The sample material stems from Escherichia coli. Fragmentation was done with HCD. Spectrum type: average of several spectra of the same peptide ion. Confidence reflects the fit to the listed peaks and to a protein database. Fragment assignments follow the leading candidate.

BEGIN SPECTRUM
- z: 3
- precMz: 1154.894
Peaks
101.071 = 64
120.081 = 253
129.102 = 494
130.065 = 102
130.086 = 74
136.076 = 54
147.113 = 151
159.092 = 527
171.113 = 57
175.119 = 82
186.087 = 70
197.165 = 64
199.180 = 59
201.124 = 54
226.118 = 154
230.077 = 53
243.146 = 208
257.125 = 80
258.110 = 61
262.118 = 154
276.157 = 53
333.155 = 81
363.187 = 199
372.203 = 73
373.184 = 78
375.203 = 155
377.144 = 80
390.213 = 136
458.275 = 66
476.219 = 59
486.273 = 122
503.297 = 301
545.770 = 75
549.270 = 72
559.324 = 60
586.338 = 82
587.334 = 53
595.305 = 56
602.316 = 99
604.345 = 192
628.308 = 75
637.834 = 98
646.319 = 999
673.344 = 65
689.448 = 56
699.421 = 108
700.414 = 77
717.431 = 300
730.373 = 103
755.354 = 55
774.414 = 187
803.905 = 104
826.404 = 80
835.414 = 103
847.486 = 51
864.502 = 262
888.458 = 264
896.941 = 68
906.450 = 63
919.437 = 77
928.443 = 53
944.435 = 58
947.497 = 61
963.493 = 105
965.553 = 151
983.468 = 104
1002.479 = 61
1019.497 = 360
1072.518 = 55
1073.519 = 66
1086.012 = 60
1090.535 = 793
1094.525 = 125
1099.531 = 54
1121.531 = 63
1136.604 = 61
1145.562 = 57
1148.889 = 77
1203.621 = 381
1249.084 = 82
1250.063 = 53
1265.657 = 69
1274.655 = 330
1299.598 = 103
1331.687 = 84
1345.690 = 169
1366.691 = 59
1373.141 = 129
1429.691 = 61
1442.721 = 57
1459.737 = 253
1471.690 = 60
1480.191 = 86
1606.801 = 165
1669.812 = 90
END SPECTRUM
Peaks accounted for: 147.113 = y1 | 276.157 = y2 | 363.187 = y3 | 549.270 = y4 | 646.319 = y5 | 774.414 = y6 | 888.458 = y7 | 1019.497 = y8 | 1090.535 = y9 | 545.770 = y9(2+) | 1203.621 = y10 | 602.316 = y10(2+) | 1274.655 = y11 | 637.834 = y11(2+) | 1345.690 = y12 | 673.344 = y12(2+) | 1459.737 = y13 | 730.373 = y13(2+) | 1606.801 = y14 | 803.905 = y14(2+) | 896.941 = y15(2+) | 243.146 = b2 | 390.213 = b3 | 503.297 = b4 | 604.345 = b5 | 717.431 = b6 | 864.502 = b7 | 965.553 = b8 | 1002.479 = b17(2+) | 129.102 = y1-18 | 130.086 = y1-17 | 628.308 = y5-18 | 1072.518 = y9-18 | 1073.519 = y9-17 | 1442.721 = y13-17 | 1471.690 = y26-18(2+) | 226.118 = b2-17 | 372.203 = b3-18 | 373.184 = b3-17 | 486.273 = b4-17 | 586.338 = b5-18 | 699.421 = b6-18 | 1086.012 = b19-18(2+) | 1121.531 = b20-18(2+) | 1148.889 = prec-18(3+) | 186.087 = int. NA | 257.125 = int. NAA | 262.118 = int. NF | 333.155 = int. FNA | 375.203 = int. NFI | 120.081 = Imm-F | 159.092 = Imm-W | 587.334 = b5-18 M+1 | 700.414 = b6-18 M+1
Leading candidate: KNFITLFTGN[+0.9840]ETSDTWFNAAIAMNKPWSEK - 0.75; else KNFITLFTGNETSDTWFN[+0.9840]AAIAMNKPWSEK - 0.20
From protein: RNA polymerase sigma factor RpoD (rpoD, P00579); Protein positions: 300-329